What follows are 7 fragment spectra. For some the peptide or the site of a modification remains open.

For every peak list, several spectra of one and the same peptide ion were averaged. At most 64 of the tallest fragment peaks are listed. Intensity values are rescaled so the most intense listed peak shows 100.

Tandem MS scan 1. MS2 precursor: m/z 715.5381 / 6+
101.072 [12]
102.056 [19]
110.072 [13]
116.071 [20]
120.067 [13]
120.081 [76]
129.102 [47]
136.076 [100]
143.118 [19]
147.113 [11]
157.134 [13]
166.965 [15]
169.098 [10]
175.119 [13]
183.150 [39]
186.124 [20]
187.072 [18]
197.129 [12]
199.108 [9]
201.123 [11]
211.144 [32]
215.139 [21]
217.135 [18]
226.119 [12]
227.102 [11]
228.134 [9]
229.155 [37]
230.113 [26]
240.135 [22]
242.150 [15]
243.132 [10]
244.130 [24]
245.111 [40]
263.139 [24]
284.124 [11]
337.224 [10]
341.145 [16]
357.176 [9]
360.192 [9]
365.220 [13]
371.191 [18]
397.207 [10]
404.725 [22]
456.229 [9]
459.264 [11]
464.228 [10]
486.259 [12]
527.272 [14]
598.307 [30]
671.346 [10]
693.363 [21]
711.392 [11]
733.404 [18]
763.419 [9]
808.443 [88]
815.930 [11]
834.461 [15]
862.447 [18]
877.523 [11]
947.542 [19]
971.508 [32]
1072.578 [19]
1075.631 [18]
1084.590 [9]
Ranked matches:
- EKPTFLVANKTDGLDPDQAVVDFYALGLGEIYPIAASHGR (confidence 0.60)
Labelled peaks:
| m/z | ion |
|---|---|
| 101.072 | imm Q |
| 102.056 | a1 |
| 110.072 | imm H |
| 120.081 | imm F |
| 136.076 | imm Y |
| 169.098 | b3-H2O++ |
| 175.119 | y1 |
| 228.134 | internal GLG |
| 230.113 | internal AAS |
| 240.135 | b2-H2O |
| 242.150 | internal ALG |
| 341.145 | internal PDQ |
| 357.176 | internal GLGE |
| 404.725 | y8++ |
| 459.264 | internal PTFL |
| 486.259 | y9++ |
| 527.272 | y5 |
| 598.307 | y6 |
| 711.392 | y7 |
| 808.443 | y8 |
| 971.508 | y9 |
| 1084.590 | y10 |

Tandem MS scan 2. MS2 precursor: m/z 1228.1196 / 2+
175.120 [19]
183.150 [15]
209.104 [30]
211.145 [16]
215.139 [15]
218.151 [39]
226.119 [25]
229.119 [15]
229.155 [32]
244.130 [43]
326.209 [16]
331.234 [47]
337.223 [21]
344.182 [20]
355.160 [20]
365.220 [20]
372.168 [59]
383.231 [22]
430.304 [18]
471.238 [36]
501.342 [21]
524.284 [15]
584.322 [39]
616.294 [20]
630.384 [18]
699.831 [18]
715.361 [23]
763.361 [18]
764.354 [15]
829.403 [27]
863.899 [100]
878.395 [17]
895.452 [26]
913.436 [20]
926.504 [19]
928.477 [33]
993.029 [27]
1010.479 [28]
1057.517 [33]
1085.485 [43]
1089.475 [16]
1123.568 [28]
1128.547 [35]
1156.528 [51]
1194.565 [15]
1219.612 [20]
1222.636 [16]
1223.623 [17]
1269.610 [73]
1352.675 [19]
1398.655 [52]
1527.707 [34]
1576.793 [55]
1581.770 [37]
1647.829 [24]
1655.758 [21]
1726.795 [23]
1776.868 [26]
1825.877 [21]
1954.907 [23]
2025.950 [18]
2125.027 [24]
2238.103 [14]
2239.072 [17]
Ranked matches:
- E[Glu->pyro-Glu]LMDNMRNVALEEQAVEAVLAK (confidence 0.99)
Labelled peaks:
| m/z | ion |
|---|---|
| 218.151 | y2 |
| 229.119 | internal VE |
| 331.234 | y3 |
| 430.304 | y4 |
| 501.342 | y5 |
| 630.384 | y6 |
| 699.831 | b12++ |
| 764.354 | b13++ |
| 863.899 | b15++ |
| 913.436 | b16++ |
| 993.029 | y18++ |
| 1085.485 | b9 |
| 1128.547 | a10 |
| 1156.528 | b10 |
| 1219.612 | precursor-NH3++ |
| 1269.610 | b11 |
| 1398.655 | b12 |
| 1527.707 | b13 |
| 1655.758 | b14 |
| 1726.795 | b15 |
| 1825.877 | b16 |
| 1954.907 | b17 |
| 2025.950 | b18 |
| 2125.027 | b19 |
| 2238.103 | b20 |
| 2239.072 | b20 13C |

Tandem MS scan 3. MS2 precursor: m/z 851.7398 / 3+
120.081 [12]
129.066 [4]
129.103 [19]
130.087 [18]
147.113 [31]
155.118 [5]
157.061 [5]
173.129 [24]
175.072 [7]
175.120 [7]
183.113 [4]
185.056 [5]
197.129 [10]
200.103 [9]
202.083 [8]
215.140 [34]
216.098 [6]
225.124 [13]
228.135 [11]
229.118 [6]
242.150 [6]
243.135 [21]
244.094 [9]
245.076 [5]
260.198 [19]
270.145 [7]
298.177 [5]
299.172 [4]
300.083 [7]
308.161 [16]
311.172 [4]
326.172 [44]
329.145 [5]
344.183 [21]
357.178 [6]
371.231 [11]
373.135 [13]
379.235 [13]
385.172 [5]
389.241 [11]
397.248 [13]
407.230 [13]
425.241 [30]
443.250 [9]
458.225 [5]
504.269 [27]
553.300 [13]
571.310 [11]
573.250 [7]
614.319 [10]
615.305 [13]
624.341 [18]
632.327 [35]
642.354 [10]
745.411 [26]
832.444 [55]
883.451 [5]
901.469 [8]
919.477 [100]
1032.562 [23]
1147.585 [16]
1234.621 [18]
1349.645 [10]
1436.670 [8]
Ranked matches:
- ELTVQATTGTN[Deamidated]SDSDLSSIQDEIK (confidence 0.99)
Labelled peaks:
| m/z | ion |
|---|---|
| 129.103 | y1-H2O |
| 130.087 | y1-NH3 |
| 147.113 | y1 |
| 157.061 | internal SS-H2O |
| 175.072 | internal SS |
| 200.103 | internal QA |
| 215.140 | a2 |
| 216.098 | internal QD-CO |
| 225.124 | b2-H2O |
| 228.135 | internal VQ |
| 229.118 | internal DL |
| 242.150 | internal IQ |
| 243.135 | b2 |
| 244.094 | internal QD |
| 245.076 | internal DE |
| 260.198 | y2 |
| 299.172 | internal VQA |
| 326.172 | b3-H2O |
| 344.183 | b3 |
| 357.178 | internal IQD |
| 371.231 | y3-H2O |
| 373.135 | internal QDE |
| 389.241 | y3 |
| 425.241 | b4-H2O |
| 443.250 | b4 |
| 504.269 | y4 |
| 553.300 | b5-H2O |
| 571.310 | b5 |
| 614.319 | y5-H2O |
| 615.305 | y5-NH3 |
| 624.341 | b6-H2O |
| 632.327 | y5 |
| 642.354 | b6 |
| 745.411 | y6 |
| 832.444 | y7 |
| 883.451 | b9-H2O |
| 901.469 | b9 |
| 919.477 | y8 |
| 1032.562 | y9 |
| 1147.585 | y10 |
| 1234.621 | y11 |
| 1349.645 | y12 |
| 1436.670 | y13 |

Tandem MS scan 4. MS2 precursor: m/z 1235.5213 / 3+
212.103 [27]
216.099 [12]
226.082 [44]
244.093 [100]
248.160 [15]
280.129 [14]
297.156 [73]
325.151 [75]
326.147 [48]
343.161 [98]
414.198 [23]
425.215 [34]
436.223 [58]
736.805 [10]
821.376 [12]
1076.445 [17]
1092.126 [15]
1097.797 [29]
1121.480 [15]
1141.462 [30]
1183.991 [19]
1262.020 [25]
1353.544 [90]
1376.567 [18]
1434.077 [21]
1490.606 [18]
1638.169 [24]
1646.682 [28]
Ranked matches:
- ENVAPNNVDNN[Deamidated]GVNTGSDGTMLHPDGSSMNNDGMTK (confidence 0.75)
- ENVAPNNVDN[Deamidated]NGVNTGSDGTMLHPDGSSMNNDGMTK (confidence 0.10)
Labelled peaks, taking the likeliest candidate:
| m/z | ion |
|---|---|
| 212.103 | internal PN |
| 216.099 | a2 |
| 226.082 | b2-H2O |
| 244.093 | b2 |
| 248.160 | y2 |
| 325.151 | b3-H2O |
| 326.147 | internal PNN |
| 343.161 | b3 |
| 414.198 | b4 |
| 425.215 | internal PNNV |
| 436.223 | y4 |
| 736.805 | y14-H2O++ |
| 821.376 | b8-NH3 |
| 1076.445 | y21++ |
| 1121.480 | y33+++ |
| 1141.462 | y11 |
| 1183.991 | y23++ |
| 1353.544 | y13 |
| 1376.567 | y27++ |
| 1434.077 | y28++ |
| 1490.606 | y14 |

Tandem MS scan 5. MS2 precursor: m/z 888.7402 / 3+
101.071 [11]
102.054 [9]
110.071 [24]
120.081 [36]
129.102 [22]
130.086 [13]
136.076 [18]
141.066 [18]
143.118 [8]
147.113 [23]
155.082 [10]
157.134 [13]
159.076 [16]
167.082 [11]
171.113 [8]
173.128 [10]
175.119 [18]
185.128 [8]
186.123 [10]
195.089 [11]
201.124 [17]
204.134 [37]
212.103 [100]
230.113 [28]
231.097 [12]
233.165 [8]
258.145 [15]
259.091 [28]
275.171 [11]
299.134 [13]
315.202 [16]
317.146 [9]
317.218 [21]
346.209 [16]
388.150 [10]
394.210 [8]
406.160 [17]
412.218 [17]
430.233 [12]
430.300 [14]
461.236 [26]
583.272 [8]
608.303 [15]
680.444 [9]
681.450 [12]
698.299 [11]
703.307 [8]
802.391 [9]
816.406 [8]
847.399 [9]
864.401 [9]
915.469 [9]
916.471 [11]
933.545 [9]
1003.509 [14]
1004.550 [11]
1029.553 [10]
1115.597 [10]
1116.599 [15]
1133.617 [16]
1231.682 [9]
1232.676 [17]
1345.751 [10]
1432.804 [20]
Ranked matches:
- EEFLADNPGIDAEN[Deamidated]ANVQQFN[Deamidated]AQK (confidence 0.35)
- EEFLADN[Deamidated]PGIDAENANVQQFN[Deamidated]AQK (confidence 0.30)
- EEFLADNPGIDAENAN[Deamidated]VQQFN[Deamidated]AQK (confidence 0.25)
Labelled peaks, taking the likeliest candidate:
| m/z | ion |
|---|---|
| 101.071 | imm Q |
| 102.054 | a1 |
| 120.081 | imm F |
| 129.102 | y1-H2O |
| 130.086 | y1-NH3 |
| 147.113 | y1 |
| 231.097 | a2 |
| 258.145 | y2-NH3 |
| 259.091 | b2 |
| 275.171 | y2 |
| 346.209 | y3 |
| 388.150 | b3-H2O |
| 406.160 | b3 |
| 461.236 | y4 |
| 583.272 | internal PGIDAE |
| 608.303 | y5 |
| 847.399 | y7-NH3 |

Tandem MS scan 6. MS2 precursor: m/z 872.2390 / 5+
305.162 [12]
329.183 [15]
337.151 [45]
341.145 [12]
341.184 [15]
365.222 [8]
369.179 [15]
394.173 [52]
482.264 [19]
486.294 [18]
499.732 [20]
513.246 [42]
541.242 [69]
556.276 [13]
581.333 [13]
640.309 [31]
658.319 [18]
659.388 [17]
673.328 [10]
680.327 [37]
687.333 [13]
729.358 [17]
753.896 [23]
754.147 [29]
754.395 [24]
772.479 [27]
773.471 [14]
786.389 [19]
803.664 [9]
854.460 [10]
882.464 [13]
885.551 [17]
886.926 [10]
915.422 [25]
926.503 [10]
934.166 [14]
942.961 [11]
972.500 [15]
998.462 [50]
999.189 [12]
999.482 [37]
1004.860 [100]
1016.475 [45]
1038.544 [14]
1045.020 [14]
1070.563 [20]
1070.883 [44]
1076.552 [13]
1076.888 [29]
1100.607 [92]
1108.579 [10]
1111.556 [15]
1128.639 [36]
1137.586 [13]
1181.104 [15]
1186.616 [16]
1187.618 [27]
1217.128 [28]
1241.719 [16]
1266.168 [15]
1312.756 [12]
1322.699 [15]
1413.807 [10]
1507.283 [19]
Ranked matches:
- EPQGFVADATIN[Deamidated]TPN[Deamidated]GVLVASGKHEDMYTAINELINKLER (confidence 0.99)
Labelled peaks:
| m/z | ion |
|---|---|
| 337.151 | b3-H2O |
| 369.179 | internal PN[Deamidated]GV |
| 394.173 | b4-H2O |
| 482.264 | internal PN[Deamidated]GVL |
| 541.242 | b5-H2O |
| 581.333 | internal PN[Deamidated]GVLV |
| 640.309 | b6-H2O |
| 658.319 | b6 |
| 659.388 | y5 |
| 729.358 | b7 |
| 772.479 | y6 |
| 773.471 | y6 13C |
| 854.460 | y14++ |
| 885.551 | y7 |
| 915.422 | b9 |
| 934.166 | y25+++ |
| 972.500 | y26+++ |
| 998.462 | b10-H2O |
| 999.482 | b10-H2O 13C |
| 1004.860 | y27+++ |
| 1016.475 | b10 |
| 1038.544 | y28+++ |
| 1045.020 | y17++ |
| 1076.888 | y29+++ |
| 1111.556 | b11-H2O |
| 1128.639 | y9 |
| 1137.586 | y19++ |
| 1181.104 | y20++ |
| 1241.719 | y10 |
| 1266.168 | y22++ |
| 1312.756 | y11 |
| 1322.699 | y23++ |
| 1413.807 | y12 |

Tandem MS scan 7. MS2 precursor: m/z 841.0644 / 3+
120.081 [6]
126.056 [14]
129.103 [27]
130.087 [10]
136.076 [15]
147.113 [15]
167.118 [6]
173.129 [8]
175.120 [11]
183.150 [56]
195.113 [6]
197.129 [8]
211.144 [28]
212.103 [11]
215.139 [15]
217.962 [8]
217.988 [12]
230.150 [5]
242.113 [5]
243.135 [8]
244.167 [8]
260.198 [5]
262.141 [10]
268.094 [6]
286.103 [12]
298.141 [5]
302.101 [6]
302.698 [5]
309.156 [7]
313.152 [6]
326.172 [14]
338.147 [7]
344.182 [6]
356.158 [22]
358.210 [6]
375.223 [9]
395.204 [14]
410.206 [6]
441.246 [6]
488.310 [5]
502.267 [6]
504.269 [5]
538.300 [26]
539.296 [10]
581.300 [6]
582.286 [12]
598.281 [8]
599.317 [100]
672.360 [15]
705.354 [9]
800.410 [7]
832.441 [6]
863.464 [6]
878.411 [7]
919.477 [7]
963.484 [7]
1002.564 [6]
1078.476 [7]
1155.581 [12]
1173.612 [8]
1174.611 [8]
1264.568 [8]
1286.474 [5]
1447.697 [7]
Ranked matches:
- E[Glu->pyro-Glu]LTVQASTGTN[Deamidated]SDSDLSSIQDEIK (confidence 0.90)
Labelled peaks:
| m/z | ion |
|---|---|
| 129.103 | y1-H2O |
| 130.087 | y1-NH3 |
| 147.113 | y1 |
| 197.129 | a2 |
| 260.198 | y2 |
| 326.172 | b3 |
| 504.269 | y4 |
| 832.441 | y7 |
| 919.477 | y8 |

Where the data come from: Organism(s): Escherichia coli. Fragmentation used: HCD.